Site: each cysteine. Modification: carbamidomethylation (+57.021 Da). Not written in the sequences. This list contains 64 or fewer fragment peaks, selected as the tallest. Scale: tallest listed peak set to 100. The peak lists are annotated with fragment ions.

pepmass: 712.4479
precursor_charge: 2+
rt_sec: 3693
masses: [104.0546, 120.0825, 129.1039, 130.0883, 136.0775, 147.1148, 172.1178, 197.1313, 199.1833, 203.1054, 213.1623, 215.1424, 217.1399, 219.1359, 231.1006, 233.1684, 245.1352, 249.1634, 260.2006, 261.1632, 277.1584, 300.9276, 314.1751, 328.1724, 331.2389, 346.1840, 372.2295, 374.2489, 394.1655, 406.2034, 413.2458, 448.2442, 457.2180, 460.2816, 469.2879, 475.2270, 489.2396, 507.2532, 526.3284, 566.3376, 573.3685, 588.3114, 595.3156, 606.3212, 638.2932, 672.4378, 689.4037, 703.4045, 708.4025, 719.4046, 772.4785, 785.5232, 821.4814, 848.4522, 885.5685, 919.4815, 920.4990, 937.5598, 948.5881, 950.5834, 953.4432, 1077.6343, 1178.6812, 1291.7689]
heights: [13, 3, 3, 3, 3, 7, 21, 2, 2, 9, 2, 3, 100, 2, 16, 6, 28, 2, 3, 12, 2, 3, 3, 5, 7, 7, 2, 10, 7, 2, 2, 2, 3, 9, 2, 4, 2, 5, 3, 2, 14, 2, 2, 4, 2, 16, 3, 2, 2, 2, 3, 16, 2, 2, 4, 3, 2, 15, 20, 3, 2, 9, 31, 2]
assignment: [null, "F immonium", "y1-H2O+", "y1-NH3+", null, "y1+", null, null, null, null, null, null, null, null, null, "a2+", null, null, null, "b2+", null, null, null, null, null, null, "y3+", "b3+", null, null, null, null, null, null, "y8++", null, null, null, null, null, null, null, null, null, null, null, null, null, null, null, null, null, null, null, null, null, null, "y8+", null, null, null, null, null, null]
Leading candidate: FILIPLINQPQK
Est. probability: 65%
Precursor neutral mass: 1422.881 Da

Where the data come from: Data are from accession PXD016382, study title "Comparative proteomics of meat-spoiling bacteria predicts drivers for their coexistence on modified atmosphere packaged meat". Experimental condition: material: bacterial cells; medium: meat simulation medium; time: exponential growth phase. Digestion of the proteins employed trypsin. MS2 spectra: HCD, acquired on Q Exactive HF-X.